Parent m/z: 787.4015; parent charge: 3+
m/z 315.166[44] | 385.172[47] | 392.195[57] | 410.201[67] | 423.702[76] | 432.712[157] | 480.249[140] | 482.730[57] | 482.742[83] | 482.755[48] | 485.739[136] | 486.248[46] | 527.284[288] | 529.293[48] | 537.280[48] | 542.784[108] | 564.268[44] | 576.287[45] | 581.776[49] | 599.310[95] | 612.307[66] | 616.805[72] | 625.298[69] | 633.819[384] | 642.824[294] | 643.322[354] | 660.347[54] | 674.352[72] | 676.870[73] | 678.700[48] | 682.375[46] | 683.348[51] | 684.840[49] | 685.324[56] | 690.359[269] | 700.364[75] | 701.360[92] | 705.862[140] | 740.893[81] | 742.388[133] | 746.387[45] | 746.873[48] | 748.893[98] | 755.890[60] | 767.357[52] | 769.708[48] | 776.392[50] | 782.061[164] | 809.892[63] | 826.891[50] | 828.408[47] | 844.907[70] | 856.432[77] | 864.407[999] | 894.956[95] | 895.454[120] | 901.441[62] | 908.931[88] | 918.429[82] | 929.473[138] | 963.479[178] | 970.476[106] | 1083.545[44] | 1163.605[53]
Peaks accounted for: y7+ (767.357) | y8+ (864.407) | y8++ (432.712) | y9+ (963.479) | y11+ (1163.605) | y15++ (809.892) | b4+ (480.249) | b5+ (643.322) | b6+ (742.388) | b7+ (856.432) | b8+ (970.476) | b8++ (485.739) | b9+ (1083.545) | b10++ (599.310) | b11++ (642.824) | b13++ (748.893) | y3-H2O+ (315.166) | y8-H2O++ (423.702) | b5-H2O+ (625.298) | b11-H2O++ (633.819) | b12-H2O++ (690.359) | internal PGTE (385.172)
Interpretation: HLQTYVNNLNSLVPGTEFEGK (very strong, 99%)
PTMs: none | Mass error: +0.8 ppm | Bond coverage: 11 of 20 | Observed mass: 2359.183 Da

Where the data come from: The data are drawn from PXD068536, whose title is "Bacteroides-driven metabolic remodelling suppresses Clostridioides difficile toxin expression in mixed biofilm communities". Species of origin: Phocaeicola dorei CL02T00C15. Sample conditions: strain: CL02T00C15; medium: SAB+ broth. Peptides were produced with trypsin as the protease. For these measurements the instrument was timsTOF Pro.